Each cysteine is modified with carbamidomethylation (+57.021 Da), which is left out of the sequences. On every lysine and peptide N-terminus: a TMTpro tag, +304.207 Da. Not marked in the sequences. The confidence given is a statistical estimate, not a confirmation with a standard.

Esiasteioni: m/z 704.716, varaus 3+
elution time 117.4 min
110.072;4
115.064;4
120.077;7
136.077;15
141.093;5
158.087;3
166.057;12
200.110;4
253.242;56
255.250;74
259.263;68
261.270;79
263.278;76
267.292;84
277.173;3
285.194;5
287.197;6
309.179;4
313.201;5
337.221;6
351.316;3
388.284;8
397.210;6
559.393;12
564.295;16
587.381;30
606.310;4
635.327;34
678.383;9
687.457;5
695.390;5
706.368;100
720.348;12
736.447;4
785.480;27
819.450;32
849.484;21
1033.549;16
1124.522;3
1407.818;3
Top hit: SGDAAIVDMVP[+15.9949]GKPM
Estimated confidence: medium
Other possibilities: SGDAAIVDMVPGKPM[+15.9949], very low
The site of the modification is ambiguous.
Identified fragments, assuming the first: 706.37: b5 | 635.33: b4 | 819.45: b6 | 587.38: internal-GKP | 849.48: y5 | 564.30: b3 | 1033.55: b8

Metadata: Sample species: Cricetulus griseus. Sample conditions: run type: fraction series; strain: CHO-K1 GS; material: cells; extract: tryptic peptides, high pH reversed-phase fraction; fraction: fraction 2. Peptides were generated by digestion with trypsin. These spectra were measured on timsTOF Pro.